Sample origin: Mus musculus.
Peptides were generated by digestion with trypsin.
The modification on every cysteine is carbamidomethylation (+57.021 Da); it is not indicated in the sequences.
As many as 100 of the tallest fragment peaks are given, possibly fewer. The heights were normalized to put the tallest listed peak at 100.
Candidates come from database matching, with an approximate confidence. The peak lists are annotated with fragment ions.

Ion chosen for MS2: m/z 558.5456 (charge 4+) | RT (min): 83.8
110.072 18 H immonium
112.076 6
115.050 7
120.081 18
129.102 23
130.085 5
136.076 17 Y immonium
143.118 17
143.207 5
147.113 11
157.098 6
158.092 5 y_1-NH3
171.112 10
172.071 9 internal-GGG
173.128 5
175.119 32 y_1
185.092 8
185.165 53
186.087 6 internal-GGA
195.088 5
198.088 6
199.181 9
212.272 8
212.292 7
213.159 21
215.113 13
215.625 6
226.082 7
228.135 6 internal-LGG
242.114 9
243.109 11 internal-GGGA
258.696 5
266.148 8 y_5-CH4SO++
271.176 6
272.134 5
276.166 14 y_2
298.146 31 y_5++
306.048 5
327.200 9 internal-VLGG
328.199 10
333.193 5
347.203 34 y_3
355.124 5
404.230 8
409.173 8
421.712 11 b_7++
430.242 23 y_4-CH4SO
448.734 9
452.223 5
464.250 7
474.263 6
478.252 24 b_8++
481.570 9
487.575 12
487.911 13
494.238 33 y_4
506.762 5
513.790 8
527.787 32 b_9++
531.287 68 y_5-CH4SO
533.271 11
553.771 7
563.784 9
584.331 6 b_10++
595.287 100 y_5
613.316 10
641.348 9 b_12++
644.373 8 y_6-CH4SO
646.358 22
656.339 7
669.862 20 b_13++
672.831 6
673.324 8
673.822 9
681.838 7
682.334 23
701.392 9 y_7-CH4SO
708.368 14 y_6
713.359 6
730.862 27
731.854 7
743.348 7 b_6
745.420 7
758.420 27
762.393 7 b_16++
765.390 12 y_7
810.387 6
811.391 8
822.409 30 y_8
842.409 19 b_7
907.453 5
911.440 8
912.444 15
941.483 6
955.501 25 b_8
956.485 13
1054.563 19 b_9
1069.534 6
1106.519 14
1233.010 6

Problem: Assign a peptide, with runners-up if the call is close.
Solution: AKNHYEVLVLGGGAGGITM(+15.99)ATR (prob. 99%)